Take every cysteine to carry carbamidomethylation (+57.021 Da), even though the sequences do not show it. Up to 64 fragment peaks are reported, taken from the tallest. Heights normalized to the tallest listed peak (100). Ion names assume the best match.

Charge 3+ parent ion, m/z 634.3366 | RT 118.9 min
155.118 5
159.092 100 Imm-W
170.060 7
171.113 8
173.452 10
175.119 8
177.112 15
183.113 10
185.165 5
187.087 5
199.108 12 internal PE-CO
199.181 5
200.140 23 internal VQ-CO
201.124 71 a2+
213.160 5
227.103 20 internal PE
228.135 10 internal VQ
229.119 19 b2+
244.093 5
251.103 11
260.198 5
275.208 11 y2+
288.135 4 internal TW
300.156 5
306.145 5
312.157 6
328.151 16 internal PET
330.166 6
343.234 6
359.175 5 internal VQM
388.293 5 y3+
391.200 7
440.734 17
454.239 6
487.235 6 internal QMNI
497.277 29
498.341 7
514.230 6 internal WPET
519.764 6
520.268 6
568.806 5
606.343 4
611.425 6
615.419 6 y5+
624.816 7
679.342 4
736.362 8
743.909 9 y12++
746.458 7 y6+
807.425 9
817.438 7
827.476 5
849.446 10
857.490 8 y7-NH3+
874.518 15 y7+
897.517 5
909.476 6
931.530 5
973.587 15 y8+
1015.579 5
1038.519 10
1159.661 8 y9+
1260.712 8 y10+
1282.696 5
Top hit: DLWPETWVQMNIIKK [near certain, 99%]
Calculated mass: 1899.9917 Da | Precursor error: -2.0 ppm | Bond coverage: 10 of 14 | Protein match: Glycosyltransferase, group 1 family protein (HMPREF0397_1952, D5RFG7) | Protein's organism: Fusobacterium nucleatum

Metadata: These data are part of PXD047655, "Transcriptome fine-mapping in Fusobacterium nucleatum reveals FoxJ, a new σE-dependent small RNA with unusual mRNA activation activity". Material from Fusobacterium nucleatum subsp. nucleatum ATCC 23726 was analysed. Recorded for this sample: strain: ATCC 23726; material: cells; genome: NZ_CP028109.1. Protease used: trypsin. Fragment spectra were generated by HCD and measured on Orbitrap Fusion.